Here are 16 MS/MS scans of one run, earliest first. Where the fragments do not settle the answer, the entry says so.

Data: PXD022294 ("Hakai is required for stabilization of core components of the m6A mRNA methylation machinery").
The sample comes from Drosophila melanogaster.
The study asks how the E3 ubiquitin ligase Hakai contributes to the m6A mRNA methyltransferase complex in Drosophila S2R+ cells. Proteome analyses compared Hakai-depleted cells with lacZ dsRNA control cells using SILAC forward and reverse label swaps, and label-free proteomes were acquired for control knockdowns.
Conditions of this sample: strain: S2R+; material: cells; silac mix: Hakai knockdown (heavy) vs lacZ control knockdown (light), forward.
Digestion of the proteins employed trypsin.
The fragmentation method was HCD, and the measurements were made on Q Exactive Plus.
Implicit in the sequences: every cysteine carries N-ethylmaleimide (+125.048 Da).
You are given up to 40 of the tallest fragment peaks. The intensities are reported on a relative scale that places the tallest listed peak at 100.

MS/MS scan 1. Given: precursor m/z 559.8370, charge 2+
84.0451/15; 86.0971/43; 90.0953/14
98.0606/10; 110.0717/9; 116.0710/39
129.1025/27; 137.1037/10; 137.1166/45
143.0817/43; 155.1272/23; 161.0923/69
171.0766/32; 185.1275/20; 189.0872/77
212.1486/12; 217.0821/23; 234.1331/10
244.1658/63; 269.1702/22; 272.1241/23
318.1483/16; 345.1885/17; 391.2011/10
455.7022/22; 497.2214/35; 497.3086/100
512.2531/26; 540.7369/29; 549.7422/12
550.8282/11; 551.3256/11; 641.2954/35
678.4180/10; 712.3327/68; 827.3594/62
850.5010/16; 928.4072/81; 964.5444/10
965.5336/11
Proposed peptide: R(+10)EIGVLTANK(+8) (40%)
Fragment annotation: 155.1272 y1 | 269.1702 y2 | 678.4180 b6 | 850.5010 b8 | 964.5444 b9 | 137.1166 y1-18 | 550.8282 p-18^2 | 551.3256 p-17^2 | 84.0451 imm(E-18) | 86.0971 imm(L/I)

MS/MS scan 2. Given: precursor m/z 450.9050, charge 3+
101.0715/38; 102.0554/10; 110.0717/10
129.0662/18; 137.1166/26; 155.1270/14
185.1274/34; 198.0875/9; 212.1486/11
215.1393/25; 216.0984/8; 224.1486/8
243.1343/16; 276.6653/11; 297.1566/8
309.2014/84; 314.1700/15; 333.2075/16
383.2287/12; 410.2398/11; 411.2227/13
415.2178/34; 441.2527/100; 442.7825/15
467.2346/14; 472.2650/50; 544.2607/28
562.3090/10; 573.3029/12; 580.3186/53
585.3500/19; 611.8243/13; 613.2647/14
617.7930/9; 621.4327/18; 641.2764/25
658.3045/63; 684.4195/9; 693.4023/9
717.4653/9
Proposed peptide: GASK(+8)DILNETER(+10) (99%)
Monoisotopic mass: 1349.6906 Da
Protein's organism: Drosophila melanogaster
Fragment annotation: 185.1274 y1 | 314.1700 y2 | 415.2178 y3 | 544.2607 y4 | 658.3045 y5 | 611.8243 y10^2 | 129.0662 b2 | 216.0984 b3 | 467.2346 b5 | 580.3186 b6 | 693.4023 b7 | 641.2764 y5-17 | 198.0875 b3-18 | 562.3090 b6-18 | 101.0715 a2 | 224.1486 internal SK(+8) | 102.0554 imm(E)

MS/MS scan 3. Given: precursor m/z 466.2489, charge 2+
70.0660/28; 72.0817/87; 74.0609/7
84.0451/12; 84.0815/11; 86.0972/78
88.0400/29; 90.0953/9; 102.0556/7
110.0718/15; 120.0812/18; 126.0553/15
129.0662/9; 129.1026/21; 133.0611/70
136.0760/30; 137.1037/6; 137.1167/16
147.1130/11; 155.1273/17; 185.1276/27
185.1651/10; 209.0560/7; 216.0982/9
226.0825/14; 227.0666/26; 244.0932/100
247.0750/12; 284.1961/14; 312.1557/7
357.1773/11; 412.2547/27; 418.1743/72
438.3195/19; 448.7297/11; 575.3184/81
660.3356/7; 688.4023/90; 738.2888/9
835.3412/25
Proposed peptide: DQLYQVR(+10) (99%)
Monoisotopic mass: 930.4798 Da
Protein's organism: Drosophila melanogaster
Fragment annotation: 185.1276 y1 | 284.1961 y2 | 412.2547 y3 | 575.3184 y4 | 688.4023 y5 | 244.0932 b2 | 357.1773 b3 | 226.0825 b2-18 | 227.0666 b2-17 | 88.0400 a1 | 216.0982 a2 | 72.0817 imm(V) | 84.0451 imm(Q-17) | 86.0972 imm(L/I) | 136.0760 imm(Y)

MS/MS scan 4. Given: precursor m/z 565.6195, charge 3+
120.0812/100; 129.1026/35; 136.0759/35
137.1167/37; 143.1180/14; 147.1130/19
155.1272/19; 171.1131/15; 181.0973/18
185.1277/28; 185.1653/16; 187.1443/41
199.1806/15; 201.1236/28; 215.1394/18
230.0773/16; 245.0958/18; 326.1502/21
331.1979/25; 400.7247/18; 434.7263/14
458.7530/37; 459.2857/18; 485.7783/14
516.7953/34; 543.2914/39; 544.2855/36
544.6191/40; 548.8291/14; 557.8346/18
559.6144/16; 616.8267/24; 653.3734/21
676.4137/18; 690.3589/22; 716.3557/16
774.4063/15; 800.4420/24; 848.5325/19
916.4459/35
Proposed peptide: M(ox)PAFFN(deam)GIFGHKPSK (98%)
Monoisotopic mass: 1693.8286 Da
Protein's organism: Drosophila melanogaster
Fragment annotation: 147.1130 y1 | 331.1979 y3 | 653.3734 y6 | 800.4420 y7 | 400.7247 y7^2 | 485.7783 y9^2 | 543.2914 y10^2 | 616.8267 y11^2 | 690.3589 y12^2 | 774.4063 y14^2 | 245.0958 b2 | 129.1026 y1-18 | 181.0973 b2-64 | 544.2855 p-64^3 | 559.6144 p-18^3 | 120.0812 imm(F) | 544.6191 p-64^3 iso1

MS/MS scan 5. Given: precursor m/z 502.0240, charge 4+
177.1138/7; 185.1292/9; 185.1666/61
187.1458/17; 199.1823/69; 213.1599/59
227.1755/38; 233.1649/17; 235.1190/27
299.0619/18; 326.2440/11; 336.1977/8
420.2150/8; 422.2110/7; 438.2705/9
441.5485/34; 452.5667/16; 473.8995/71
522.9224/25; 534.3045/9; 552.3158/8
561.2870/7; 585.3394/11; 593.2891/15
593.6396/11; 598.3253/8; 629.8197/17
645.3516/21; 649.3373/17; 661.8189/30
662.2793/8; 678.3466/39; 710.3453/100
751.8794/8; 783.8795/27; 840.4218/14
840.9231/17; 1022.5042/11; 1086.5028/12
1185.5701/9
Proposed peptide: ILVLFPHVNEGHFAVM(ox)R(+10) (99%)
Monoisotopic mass: 2004.0643 Da
Protein's organism: Drosophila melanogaster
Fragment annotation: 185.1292 y1 | 649.3373 y5 | 422.2110 y7^2 | 1086.5028 y9 | 1185.5701 y10 | 593.2891 y10^2 | 661.8189 y11^2 | 441.5485 y11^3 | 710.3453 y12^2 | 473.8995 y12^3 | 783.8795 y13^2 | 522.9224 y13^3 | 840.4218 y14^2 | 593.6396 y15^3 | 227.1755 b2 | 326.2440 b3 | 438.2705 y4-64 | 585.3394 y5-64 | 1022.5042 y9-64 | 561.2870 y10-64^2 | 629.8197 y11-64^2 | 678.3466 y12-64^2 | 751.8794 y13-64^2 | 199.1823 a2 | 185.1666 internal LV-28 | 213.1599 internal LV | 235.1190 internal PH | 840.9231 y14^2 iso1

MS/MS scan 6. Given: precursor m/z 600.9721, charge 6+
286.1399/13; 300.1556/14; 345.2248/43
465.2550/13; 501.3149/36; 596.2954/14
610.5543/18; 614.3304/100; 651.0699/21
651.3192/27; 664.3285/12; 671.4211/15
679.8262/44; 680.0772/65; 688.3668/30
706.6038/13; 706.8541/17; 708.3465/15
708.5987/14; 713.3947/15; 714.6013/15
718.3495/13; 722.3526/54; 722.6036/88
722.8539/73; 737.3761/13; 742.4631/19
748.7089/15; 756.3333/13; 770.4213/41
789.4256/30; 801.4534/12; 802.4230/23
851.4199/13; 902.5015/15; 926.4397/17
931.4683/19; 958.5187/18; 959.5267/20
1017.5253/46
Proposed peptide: KALWDVGLDYGHGTGHGVGHFLNVHEGPM(ox)GVGIR as its M+2 isotope (90%)
Monoisotopic mass: 3597.7688 Da
Protein's organism: Drosophila melanogaster
Fragment annotation: 345.2248 y3 | 501.3149 y5 | 802.4230 y8 | 931.4683 y9 | 748.7089 y22^3 | 614.3304 b5 | 713.3947 b6 | 770.4213 b7 | 706.8541 b13^2 | 286.1399 internal GLD

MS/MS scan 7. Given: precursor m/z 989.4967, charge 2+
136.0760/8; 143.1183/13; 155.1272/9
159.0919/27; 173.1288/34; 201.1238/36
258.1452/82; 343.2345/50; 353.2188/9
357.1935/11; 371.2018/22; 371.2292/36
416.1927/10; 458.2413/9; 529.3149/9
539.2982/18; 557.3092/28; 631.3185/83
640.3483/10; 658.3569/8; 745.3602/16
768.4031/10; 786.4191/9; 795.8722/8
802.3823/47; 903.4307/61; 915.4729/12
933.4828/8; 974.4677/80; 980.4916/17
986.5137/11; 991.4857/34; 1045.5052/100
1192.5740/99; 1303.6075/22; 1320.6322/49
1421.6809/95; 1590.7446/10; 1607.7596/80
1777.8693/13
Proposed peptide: TVGIWTQFAATGNPYSEK(+8) (99%)
Monoisotopic mass: 1976.9723 Da
Protein's organism: Drosophila melanogaster
Fragment annotation: 155.1272 y1 | 371.2018 y3 | 631.3185 y5 | 745.3602 y6 | 802.3823 y7 | 903.4307 y8 | 974.4677 y9 | 1045.5052 y10 | 1192.5740 y11 | 1320.6322 y12 | 1421.6809 y13 | 1777.8693 y16 | 201.1238 b2 | 258.1452 b3 | 371.2292 b4 | 557.3092 b5 | 658.3569 b6 | 786.4191 b7 | 933.4828 b8 | 1303.6075 y12-17 | 795.8722 y14-17^2 | 353.2188 b4-18 | 539.2982 b5-18 | 640.3483 b6-18 | 768.4031 b7-18 | 915.4729 b8-18 | 986.5137 b9-18 | 173.1288 a2 | 343.2345 a4 | 529.3149 a5 | 980.4916 p-18^2 | 357.1935 internal GIW | 416.1927 internal WTQ | 458.2413 internal GIWT | 136.0760 imm(Y) | 159.0919 imm(W)

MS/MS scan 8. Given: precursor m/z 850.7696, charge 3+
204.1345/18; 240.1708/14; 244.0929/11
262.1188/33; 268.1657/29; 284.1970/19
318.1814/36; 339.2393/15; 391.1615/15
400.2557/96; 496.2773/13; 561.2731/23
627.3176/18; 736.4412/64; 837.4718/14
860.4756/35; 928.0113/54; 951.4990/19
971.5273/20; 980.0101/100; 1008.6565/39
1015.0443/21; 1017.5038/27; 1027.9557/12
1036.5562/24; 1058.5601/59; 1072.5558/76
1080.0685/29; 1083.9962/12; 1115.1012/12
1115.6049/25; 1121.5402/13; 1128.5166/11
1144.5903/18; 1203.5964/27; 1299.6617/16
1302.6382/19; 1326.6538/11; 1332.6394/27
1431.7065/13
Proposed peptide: FNESLGCSDPQTHPVLIIGQLR as its M+1 isotope (90%)
Monoisotopic mass: 2548.2744 Da
Protein's organism: Drosophila melanogaster
Fragment annotation: 1008.6565 y9 | 736.4412 y13^2 | 837.4718 y15^2 | 951.4990 y16^2 | 980.0101 y17^2 | 1036.5562 y18^2 | 1080.0685 y19^2 | 1144.5903 y20^2 | 262.1188 b2 | 391.1615 b3 | 284.1970 internal IIG

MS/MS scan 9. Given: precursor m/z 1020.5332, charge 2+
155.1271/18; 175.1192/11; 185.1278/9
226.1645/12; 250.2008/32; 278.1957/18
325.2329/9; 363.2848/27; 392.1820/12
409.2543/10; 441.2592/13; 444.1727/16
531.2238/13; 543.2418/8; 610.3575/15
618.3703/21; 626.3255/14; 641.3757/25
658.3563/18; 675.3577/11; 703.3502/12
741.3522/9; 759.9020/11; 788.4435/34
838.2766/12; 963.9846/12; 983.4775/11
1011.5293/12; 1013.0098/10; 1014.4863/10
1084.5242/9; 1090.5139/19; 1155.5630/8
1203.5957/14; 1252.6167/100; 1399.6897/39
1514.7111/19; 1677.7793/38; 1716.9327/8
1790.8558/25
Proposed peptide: IK(+8)IYDFPATLEDAAEEAK(+8) (99%)
Monoisotopic mass: 2039.0434 Da
Protein's organism: Drosophila melanogaster
Fragment annotation: 155.1271 y1 | 226.1645 y2 | 626.3255 y6 | 741.3522 y7 | 983.4775 y9 | 1084.5242 y10 | 1155.5630 y11 | 1252.6167 y12 | 1399.6897 y13 | 1514.7111 y14 | 1677.7793 y15 | 1790.8558 y16 | 963.9846 y17^2 | 250.2008 b2 | 363.2848 b3 | 641.3757 b5 | 788.4435 b6 | 1011.5293 p-18^2 | 392.1820 internal IYD

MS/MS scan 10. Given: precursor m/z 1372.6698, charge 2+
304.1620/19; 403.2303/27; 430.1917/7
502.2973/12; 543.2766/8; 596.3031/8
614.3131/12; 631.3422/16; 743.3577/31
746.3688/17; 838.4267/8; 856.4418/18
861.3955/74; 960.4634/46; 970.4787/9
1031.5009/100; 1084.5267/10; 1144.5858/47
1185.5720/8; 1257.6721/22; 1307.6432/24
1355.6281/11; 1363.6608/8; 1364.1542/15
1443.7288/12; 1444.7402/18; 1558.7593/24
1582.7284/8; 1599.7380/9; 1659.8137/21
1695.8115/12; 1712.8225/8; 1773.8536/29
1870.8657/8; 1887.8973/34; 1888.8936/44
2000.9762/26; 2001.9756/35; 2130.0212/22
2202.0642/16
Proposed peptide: LATEQAELNNTDADIIAVDDEVVER as its M+1 isotope (99%)
Monoisotopic mass: 2742.3196 Da
Protein's organism: Drosophila melanogaster
Fragment annotation: 304.1620 y2 | 403.2303 y3 | 502.2973 y4 | 631.3422 y5 | 746.3688 y6 | 861.3955 y7 | 960.4634 y8 | 1031.5009 y9 | 1144.5858 y10 | 1257.6721 y11 | 1443.7288 y13 | 1558.7593 y14 | 1659.8137 y15 | 1773.8536 y16 | 1887.8973 y17 | 2000.9762 y18 | 2130.0212 y19 | 543.2766 b5 | 614.3131 b6 | 743.3577 b7 | 856.4418 b8 | 970.4787 b9 | 1084.5267 b10 | 1185.5720 b11 | 1599.7380 b15 | 1712.8225 b16 | 1870.8657 y17-17 | 596.3031 b6-18 | 838.4267 b8-18 | 1582.7284 b15-17 | 1695.8115 b16-17 | 1363.6608 p-17^2 | 430.1917 internal ATEQ | 1364.1542 p-17^2 iso1 | 1444.7402 y13 iso1 | 1888.8936 y17 iso1 | 2001.9756 y18 iso1

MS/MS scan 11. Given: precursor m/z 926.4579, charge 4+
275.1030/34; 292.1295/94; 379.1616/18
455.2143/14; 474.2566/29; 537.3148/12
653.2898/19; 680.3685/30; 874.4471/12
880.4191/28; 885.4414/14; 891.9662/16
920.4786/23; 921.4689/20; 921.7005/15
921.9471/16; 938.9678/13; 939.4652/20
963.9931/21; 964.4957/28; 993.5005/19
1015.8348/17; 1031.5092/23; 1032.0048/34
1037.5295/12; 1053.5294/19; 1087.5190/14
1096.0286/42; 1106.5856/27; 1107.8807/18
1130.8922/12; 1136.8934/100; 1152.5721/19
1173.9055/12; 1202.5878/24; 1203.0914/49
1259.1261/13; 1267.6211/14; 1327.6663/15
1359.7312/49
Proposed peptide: YQSYIDYLHISDQFSGPIQQEEGGTLKQPETK as its M+3 isotope (90%)
Monoisotopic mass: 3698.7740 Da
Fragment annotation: 474.2566 y4 | 891.9662 y16^2 | 920.4786 y17^2 | 963.9931 y18^2 | 1037.5295 y19^2 | 1202.5878 y22^2 | 1259.1261 y23^2 | 1327.6663 y24^2 | 885.4414 y24^3 | 1015.8348 y27^3 | 1053.5294 y28^3 | 1107.8807 y29^3 | 1136.8934 y30^3 | 292.1295 b2 | 379.1616 b3 | 275.1030 b2-17 | 964.4957 y18^2 iso1 | 1203.0914 y22^2 iso1

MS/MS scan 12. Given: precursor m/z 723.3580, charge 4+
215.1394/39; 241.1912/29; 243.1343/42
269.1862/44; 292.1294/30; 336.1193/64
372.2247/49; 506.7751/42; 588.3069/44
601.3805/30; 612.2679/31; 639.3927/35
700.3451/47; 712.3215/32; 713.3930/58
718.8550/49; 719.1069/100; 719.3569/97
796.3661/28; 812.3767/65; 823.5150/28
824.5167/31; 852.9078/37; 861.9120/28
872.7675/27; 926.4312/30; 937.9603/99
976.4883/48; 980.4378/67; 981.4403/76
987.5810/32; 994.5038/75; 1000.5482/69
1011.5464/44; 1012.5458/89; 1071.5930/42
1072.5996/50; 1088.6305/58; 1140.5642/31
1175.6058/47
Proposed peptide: YGDYLYQLGLIDEHGLQSFHDAEAK(+8) (90%)
Monoisotopic mass: 2889.3701 Da
Protein's organism: Drosophila melanogaster
Fragment annotation: 796.3661 y14^2 | 852.9078 y15^2 | 937.9603 y17^2 | 994.5038 y18^2 | 336.1193 b3 | 612.2679 b5 | 718.8550 p-18^4 | 719.1069 p-18^4 iso1 | 719.3569 p-18^4 iso2

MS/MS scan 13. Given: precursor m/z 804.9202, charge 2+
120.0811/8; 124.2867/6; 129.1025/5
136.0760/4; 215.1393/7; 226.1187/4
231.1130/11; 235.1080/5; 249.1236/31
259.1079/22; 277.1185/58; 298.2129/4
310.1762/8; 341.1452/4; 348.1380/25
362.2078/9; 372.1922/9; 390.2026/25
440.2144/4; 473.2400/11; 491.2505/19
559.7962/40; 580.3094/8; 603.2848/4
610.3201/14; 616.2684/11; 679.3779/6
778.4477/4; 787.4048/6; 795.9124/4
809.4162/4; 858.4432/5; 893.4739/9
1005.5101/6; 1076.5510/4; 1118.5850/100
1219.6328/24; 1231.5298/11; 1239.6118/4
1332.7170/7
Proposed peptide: (ac)-SFLTPQDVVNGVYK (80%)
Fragment annotation: 310.1762 y2 | 580.3094 y5 | 679.3779 y6 | 778.4477 y7 | 893.4739 y8 | 1118.5850 y10 | 559.7962 y10^2 | 1219.6328 y11 | 610.3201 y11^2 | 1332.7170 y12 | 277.1185 b2 | 390.2026 b3 | 491.2505 b4 | 129.1025 y1-18 | 259.1079 b2-18 | 372.1922 b3-18 | 473.2400 b4-18 | 249.1236 a2 | 362.2078 a3 | 795.9124 p-18^2 | 215.1393 internal LT | 226.1187 internal PQ | 341.1452 internal PQD | 440.2144 internal PQDV | 120.0811 imm(F) | 136.0760 imm(Y)

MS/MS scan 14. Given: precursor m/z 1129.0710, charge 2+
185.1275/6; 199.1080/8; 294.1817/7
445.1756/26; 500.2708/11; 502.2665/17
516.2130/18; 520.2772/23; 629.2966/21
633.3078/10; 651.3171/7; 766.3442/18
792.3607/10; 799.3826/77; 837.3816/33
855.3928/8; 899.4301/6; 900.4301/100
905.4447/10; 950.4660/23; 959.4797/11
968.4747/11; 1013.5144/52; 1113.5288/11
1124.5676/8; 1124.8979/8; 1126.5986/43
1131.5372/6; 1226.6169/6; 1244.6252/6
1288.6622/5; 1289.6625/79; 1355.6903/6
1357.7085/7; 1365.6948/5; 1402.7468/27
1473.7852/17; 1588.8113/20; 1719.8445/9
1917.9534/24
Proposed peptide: EPLPTMDAIYLITPSDESVR(+10) (99%)
Monoisotopic mass: 2256.1223 Da
Protein's organism: Drosophila melanogaster
Fragment annotation: 185.1275 y1 | 500.2708 y4 | 799.3826 y7 | 900.4301 y8 | 1013.5144 y9 | 1126.5986 y10 | 1289.6625 y11 | 1402.7468 y12 | 1473.7852 y13 | 1588.8113 y14 | 1719.8445 y15 | 1917.9534 y17 | 959.4797 y17^2 | 855.3928 b8 | 968.4747 b9 | 1131.5372 b10 | 1244.6252 b11 | 1357.7085 b12 | 520.2772 b5-18 | 651.3171 b6-18 | 766.3442 b7-18 | 837.3816 b8-18 | 950.4660 b9-18 | 1113.5288 b10-18 | 1226.6169 b11-18 | 199.1080 a2 | 445.1756 internal PTMD | 516.2130 internal PTMDA | 629.2966 internal PTMDAI

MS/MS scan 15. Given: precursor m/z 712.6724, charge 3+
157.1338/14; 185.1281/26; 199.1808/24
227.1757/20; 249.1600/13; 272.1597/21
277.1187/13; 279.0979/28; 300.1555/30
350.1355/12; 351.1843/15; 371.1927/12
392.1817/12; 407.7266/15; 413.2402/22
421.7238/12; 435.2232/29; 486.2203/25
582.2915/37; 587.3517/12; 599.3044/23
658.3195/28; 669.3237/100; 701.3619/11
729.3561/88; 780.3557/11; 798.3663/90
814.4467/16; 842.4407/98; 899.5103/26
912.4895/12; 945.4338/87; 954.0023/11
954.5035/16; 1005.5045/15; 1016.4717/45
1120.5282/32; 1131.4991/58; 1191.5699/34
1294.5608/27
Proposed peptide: GR(+10)DGYVALYDAFESFYSR(+10) (99%)
Monoisotopic mass: 2134.9863 Da
Protein's organism: Drosophila melanogaster
Fragment annotation: 185.1281 y1 | 272.1597 y2 | 435.2232 y3 | 582.2915 y4 | 669.3237 y5 | 798.3663 y6 | 945.4338 y7 | 1016.4717 y8 | 1131.4991 y9 | 1294.5608 y10 | 658.3195 b6 | 729.3561 b7 | 842.4407 b8 | 421.7238 b8^2 | 1005.5045 b9 | 1120.5282 b10 | 1191.5699 b11 | 780.3557 y6-18 | 701.3619 a7 | 814.4467 a8 | 277.1187 internal FE | 279.0979 internal YD | 350.1355 internal YDA | 392.1817 internal LYD

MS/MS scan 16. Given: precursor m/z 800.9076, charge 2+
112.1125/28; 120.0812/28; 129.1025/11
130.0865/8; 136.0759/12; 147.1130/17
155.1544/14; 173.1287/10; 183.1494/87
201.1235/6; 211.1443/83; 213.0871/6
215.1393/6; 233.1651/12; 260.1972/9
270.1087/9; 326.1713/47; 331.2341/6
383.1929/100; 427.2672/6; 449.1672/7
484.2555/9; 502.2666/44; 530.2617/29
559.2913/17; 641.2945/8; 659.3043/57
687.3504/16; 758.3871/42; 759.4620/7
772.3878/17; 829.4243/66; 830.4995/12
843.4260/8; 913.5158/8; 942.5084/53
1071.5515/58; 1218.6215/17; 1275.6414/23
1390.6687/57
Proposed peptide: (+26)-IADGFELAAQCAIK (85%)
Monoisotopic mass: 1599.7967 Da
Fragment annotation: 147.1130 y1 | 260.1972 y2 | 331.2341 y3 | 559.2913 y4 | 687.3504 y5 | 758.3871 y6 | 829.4243 y7 | 942.5084 y8 | 1071.5515 y9 | 1218.6215 y10 | 1275.6414 y11 | 1390.6687 y12 | 211.1443 b2 | 326.1713 b3 | 383.1929 b4 | 530.2617 b5 | 659.3043 b6 | 772.3878 b7 | 843.4260 b8 | 129.1025 y1-18 | 130.0865 y1-17 | 641.2945 b6-18 | 112.1125 a1 | 183.1494 a2 | 502.2666 a5 | 449.1672 internal DGFE | 120.0812 imm(F)